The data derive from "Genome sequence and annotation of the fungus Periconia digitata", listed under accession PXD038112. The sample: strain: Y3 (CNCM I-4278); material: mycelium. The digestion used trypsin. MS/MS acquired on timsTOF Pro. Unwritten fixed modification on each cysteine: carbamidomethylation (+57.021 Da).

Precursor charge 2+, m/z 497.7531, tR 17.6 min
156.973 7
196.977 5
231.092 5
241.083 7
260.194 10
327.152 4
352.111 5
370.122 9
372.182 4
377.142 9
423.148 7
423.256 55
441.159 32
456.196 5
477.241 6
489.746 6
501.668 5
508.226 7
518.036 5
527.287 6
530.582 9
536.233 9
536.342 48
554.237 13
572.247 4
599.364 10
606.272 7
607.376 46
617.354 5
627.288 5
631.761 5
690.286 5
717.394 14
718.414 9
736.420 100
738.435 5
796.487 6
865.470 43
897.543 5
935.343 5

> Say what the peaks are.
| m/z | ion |
|---|---|
| 260.194 | y2 |
| 423.256 | y3 |
| 536.342 | y4 |
| 607.376 | y5 |
| 736.420 | y6 |
| 865.470 | y7 |
| 572.247 | b5 |
| 718.414 | y6-H2O |
| 241.083 | b2-H2O |
| 370.122 | b3-H2O |
| 441.159 | b4-H2O |
| 554.237 | b5-H2O |
| 231.092 | a2 |

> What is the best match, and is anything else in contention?
EEEAIYIK
Probability correct: 0.99

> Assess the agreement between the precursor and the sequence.
The m/z calculates to 497.7582, so the error is -10.3 ppm.